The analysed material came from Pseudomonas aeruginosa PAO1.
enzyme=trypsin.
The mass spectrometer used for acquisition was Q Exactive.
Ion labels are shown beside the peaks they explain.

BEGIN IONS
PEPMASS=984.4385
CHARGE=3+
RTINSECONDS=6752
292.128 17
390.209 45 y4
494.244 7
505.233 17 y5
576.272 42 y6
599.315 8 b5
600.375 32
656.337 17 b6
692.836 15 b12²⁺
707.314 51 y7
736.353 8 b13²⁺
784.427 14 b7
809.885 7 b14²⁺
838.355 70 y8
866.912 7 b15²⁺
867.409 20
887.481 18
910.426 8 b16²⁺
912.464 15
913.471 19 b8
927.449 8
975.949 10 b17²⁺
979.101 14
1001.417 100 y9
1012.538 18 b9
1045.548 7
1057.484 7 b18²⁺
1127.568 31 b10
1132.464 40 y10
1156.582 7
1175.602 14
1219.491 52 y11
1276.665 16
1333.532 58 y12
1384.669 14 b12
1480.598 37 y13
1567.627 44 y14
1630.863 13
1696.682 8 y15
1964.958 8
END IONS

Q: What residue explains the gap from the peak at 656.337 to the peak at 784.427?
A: The distance between the peaks is 128.090, which fits the residue mass of lysine (K), 128.095.

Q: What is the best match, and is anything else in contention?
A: VVDREGKEVDQESFNSMYMMADSGAR (confidence 99%)